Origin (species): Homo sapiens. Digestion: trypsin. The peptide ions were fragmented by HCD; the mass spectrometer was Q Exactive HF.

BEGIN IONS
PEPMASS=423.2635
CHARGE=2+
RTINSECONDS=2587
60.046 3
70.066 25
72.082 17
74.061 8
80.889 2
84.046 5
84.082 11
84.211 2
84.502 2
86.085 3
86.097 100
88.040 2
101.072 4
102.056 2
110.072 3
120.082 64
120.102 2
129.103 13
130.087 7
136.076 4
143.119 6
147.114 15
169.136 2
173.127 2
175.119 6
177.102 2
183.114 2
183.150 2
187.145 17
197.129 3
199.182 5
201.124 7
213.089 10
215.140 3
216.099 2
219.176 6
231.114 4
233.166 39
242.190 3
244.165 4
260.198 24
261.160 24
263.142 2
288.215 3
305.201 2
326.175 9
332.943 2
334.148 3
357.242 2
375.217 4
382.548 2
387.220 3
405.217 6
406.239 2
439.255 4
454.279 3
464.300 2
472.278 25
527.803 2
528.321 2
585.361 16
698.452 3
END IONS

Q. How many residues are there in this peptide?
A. Length: 7 residues.

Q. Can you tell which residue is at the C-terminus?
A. That is lysine (K).

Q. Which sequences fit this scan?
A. FLIPDIK [99%]

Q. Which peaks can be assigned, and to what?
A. 147.114 (y_1), 260.198 (y_2), 375.217 (y_3), 472.278 (y_4), 585.361 (y_5), 698.452 (y_6), 261.160 (b_2), 129.103 (y_1-H2O), 130.087 (y_1-NH3), 233.166 (a_2), 213.089 (int(PD)), 326.175 (int(IPD)), 439.255 (int(LIPD)), 70.066 (imm P), 84.082 (imm K-NH3), 86.097 (imm L/I), 88.040 (imm D), 120.082 (imm F)

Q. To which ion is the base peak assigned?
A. m/z 86.097 represents imm L/I, namely the immonium ion of leucine or isoleucine.